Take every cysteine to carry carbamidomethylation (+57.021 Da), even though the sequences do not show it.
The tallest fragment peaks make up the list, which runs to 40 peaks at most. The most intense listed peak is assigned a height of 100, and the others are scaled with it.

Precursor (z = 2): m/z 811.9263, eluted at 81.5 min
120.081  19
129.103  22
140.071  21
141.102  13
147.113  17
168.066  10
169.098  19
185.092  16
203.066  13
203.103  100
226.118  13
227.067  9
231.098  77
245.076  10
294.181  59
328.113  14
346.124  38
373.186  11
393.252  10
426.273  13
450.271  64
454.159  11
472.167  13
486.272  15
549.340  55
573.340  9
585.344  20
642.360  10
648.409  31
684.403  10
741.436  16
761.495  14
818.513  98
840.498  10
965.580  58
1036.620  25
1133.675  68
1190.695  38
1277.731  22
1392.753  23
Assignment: TEDSGPAFGLVVGVFK
Match confidence: almost certain
Close rivals: none in contention
Theoretical neutral mass: 1621.8352 Da; Intensity explained: 89%; Cleavages seen: 14 of 15; Residues the ladder does not order: T1-E2
Assigned peaks:
m/z 147.11: y1+
m/z 294.18: y2+
m/z 393.25: y3+
m/z 450.27: y4+
m/z 549.34: y5+
m/z 648.41: y6+
m/z 761.50: y7+
m/z 818.51: y8+
m/z 965.58: y9+
m/z 1036.62: y10+
m/z 1133.68: y11+
m/z 1190.70: y12+
m/z 1277.73: y13+
m/z 1392.75: y14+
m/z 231.10: b2+
m/z 346.12: b3+
m/z 129.10: y1-H2O+
m/z 328.11: b3-H2O+
m/z 472.17: b5-H2O+
m/z 203.10: a2+
m/z 141.10: int PA-CO
m/z 169.10: int PA
m/z 203.07: int DS
m/z 226.12: int GPA
m/z 227.07: int ED-H2O
m/z 245.08: int ED
m/z 373.19: int GPAF
m/z 486.27: int PAFGL
m/z 585.34: int PAFGLV
m/z 120.08: imm(F)

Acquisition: The biological material was derived from Dreissena polymorpha. Digestion protease: trypsin. The mass spectrometer was Q Exactive HF.